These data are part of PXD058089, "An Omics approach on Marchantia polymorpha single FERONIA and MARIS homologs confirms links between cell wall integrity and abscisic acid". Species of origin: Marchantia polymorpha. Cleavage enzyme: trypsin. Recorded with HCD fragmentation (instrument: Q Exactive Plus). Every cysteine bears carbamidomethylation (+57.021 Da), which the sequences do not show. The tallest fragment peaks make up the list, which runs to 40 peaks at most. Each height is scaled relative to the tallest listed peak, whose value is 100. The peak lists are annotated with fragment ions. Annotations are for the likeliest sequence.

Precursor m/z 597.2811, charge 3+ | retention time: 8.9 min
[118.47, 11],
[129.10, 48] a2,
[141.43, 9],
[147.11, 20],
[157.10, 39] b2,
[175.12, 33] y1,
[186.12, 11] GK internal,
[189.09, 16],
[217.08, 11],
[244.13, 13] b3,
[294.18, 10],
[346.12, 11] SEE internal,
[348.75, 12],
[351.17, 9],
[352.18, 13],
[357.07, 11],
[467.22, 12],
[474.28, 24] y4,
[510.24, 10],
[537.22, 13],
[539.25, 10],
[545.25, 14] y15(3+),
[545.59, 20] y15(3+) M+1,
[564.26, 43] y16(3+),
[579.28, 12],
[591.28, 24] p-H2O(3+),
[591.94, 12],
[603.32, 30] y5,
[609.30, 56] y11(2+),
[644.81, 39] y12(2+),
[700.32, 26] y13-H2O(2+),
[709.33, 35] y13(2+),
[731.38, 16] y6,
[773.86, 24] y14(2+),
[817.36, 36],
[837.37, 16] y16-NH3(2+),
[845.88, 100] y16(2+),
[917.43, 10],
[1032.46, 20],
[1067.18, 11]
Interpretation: VGSEEAGKDDAQEGNKR
How sure: 99%
Close rivals: n/a
Error: -1.3 ppm
Backbone bonds with an ion: 10 of 16
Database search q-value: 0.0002
Observed mass: 1788.821 Da
Stretches of unproven order: G7-A11, G14-K16